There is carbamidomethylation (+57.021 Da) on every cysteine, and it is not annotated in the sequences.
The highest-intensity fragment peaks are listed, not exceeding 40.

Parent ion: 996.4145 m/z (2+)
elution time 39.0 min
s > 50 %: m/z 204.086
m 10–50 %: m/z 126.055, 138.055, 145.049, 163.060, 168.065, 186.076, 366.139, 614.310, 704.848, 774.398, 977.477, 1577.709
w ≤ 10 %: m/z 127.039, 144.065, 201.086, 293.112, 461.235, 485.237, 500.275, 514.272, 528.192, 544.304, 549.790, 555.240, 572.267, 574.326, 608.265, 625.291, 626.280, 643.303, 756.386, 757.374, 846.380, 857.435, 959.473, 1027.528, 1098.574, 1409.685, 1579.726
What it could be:
- AEIN(HexNAc2Hex5)GSAL as its M+1 isotope - fairly high, 90%
PTMs: an N-glycan of composition HexNAc2Hex5 on N4
Chemical formula: C78H131N11O48
Monoisotopic mass: 1989.8148 Da
Share of listed intensity explained: 64%
Bond coverage: 5 of 7
Protein: Choline transporter-like protein 1 (SLC44A1, Q8WWI5)
Location: 132-139
Protein's organism: Homo sapiens
Observed mass: 1990.814 Da (M+1 peak)
Stretches of unproven order: A1-E2, N4-G5
Annotation: HexNAc fragment = 138.055 | HexNAc fragment = 144.065 | HexNAc-2H2O = 168.065 | HexNAc-H2O = 186.076 | b(2) = 201.086 | HexNAc = 204.086 | HexHexNAc = 366.139 | y(5) = 461.235 | b(5) = 485.237 | Hex2HexNAc = 528.192 | b(6)-NH3 = 555.240 | b(6) = 572.267 | y(6) = 574.326 | b(7)-H2O = 625.291 | b(7)-NH3 = 626.280 | b(7) = 643.303 | Y0 = 774.398 | Y1 = 977.477

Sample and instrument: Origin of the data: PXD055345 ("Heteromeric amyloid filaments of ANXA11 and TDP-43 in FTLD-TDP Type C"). Sample origin: Homo sapiens. Protein cleavage by chymotrypsin. The fragmentation method was HCD, and the measurements were made on Q Exactive Plus.